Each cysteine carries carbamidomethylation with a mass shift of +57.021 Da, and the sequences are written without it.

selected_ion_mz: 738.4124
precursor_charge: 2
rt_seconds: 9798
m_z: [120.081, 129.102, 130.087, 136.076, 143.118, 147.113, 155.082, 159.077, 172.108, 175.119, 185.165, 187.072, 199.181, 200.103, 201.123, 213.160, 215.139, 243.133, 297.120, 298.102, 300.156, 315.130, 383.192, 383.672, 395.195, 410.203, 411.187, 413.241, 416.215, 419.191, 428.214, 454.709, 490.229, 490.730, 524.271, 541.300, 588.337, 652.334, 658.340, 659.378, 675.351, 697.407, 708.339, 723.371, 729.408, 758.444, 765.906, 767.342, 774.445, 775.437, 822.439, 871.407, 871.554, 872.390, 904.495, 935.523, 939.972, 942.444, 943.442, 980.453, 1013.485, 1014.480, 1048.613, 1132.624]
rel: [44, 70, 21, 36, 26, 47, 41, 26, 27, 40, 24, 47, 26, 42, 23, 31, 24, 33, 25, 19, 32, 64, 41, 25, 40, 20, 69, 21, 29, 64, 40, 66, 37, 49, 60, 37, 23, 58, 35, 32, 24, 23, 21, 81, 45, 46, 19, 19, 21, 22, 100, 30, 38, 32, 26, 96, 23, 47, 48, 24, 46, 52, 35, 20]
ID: QADLLIVAGTVTM(+15.99)K (prob. 0.99)
Chemical formula: C64H114N16O21S
Calculated mass: 1474.8065 Da
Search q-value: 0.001
Observed mass: 1474.810 Da
Matched peaks: 822.44: y8+, 935.52: y9+, 723.37: y7+, 129.10: y1-H2O+, 411.19: b4-NH3+, 315.13: b3+, 524.27: b5-NH3+, 652.33: y6+, 147.11: y1+, 758.44: y8-CH4SO+, 729.41: precursor-H2O++, 200.10: b2+, 395.20: y3+, 428.21: b4+, 541.30: b5+, 1048.61: y10+, 300.16: int. ADL, 172.11: a2+, 297.12: b3-H2O+, 588.34: y6-CH4SO+, 130.09: y1-NH3+, 413.24: int. ADLL, 410.20: b4-H2O+, 298.10: b3-NH3+

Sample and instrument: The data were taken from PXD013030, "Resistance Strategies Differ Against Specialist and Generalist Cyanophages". Sample conditions: organism: Synechococcus; treatment: cyanophage infection. The sample was digested using trypsin. The peptide ions were fragmented by HCD; the mass spectrometer was Q Exactive.